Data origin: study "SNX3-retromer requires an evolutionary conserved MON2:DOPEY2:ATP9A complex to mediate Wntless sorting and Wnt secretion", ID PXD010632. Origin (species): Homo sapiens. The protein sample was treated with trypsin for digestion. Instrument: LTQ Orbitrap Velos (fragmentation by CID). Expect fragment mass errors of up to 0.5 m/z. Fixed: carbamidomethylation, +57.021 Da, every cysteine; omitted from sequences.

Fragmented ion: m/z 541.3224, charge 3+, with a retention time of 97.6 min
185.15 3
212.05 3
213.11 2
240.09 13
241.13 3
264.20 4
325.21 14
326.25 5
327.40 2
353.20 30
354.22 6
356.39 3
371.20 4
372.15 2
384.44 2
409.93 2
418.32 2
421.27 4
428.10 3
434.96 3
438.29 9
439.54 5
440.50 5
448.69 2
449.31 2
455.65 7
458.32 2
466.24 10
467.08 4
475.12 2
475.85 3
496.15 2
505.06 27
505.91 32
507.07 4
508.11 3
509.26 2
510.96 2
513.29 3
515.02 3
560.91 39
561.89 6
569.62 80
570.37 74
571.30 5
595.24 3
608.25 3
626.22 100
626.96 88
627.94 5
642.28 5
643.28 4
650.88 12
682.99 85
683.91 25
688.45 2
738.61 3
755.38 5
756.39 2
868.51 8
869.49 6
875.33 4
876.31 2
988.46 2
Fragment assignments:
y2 +IK(+4)	264.20
y6(2+)	384.44
y9(2+) +ELE	569.62
y10(2+) +I	626.22
y11(2+) +I	682.99
b3 +EQI	371.20
y9-18(2+)	560.91
b2-18	240.09
b3-18	353.20
b4-18	466.24
y8(2+) or y4-17	505.06
b4-18 isotope	467.08
Sequence: EQIIELELK(+4)EEIK(+4) (confidence 99%)
Mass error: +1.7 ppm; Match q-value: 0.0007; Protein's organism: Homo sapiens; Observed mass: 1620.945 Da